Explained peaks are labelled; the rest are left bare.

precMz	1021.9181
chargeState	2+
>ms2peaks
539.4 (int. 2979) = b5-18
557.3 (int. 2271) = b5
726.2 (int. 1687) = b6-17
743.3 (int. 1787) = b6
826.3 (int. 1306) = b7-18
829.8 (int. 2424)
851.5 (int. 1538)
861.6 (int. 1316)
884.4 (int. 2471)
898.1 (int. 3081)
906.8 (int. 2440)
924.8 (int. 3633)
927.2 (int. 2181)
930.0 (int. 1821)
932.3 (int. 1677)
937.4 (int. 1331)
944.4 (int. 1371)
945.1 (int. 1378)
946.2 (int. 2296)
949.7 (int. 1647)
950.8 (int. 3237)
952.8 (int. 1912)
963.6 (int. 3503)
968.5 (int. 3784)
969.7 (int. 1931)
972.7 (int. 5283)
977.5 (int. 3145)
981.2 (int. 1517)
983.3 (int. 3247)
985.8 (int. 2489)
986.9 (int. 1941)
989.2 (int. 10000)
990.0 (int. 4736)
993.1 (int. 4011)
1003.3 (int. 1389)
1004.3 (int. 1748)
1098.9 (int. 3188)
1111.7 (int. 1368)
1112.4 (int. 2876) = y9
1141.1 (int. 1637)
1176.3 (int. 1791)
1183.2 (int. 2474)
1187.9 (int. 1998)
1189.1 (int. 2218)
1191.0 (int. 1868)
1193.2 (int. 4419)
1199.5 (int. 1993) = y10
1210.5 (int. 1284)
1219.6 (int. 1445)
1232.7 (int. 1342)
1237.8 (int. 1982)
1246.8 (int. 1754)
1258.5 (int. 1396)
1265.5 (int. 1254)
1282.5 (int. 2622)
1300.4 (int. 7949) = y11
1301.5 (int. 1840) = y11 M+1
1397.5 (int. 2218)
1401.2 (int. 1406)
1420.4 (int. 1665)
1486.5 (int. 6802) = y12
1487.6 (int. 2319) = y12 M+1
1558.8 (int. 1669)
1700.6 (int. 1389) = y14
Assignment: DNLTLWTSDM(ox)QEQMDEA, 0.85 / something else, 0.15
Chemical formula: C83H127N21O35S2
Monoisotopic mass: 2041.8245 Da
Explained intensity: 22%
Bond coverage: 5 of 16
Neutral mass: 2041.822 Da
Order not shown by the fragments: D1-L3, T4-L5, D9-A17

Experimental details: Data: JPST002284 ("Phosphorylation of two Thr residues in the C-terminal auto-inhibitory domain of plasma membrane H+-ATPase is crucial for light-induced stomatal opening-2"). Species sampled: Arabidopsis thaliana. Conditions of this sample: material: guard cell protoplasts; extract: phosphopeptide enrichment (HAMMOC titania). The protease here was trypsin. Instrument used: LTQ Orbitrap. Expect fragment mass errors of up to 0.5 m/z.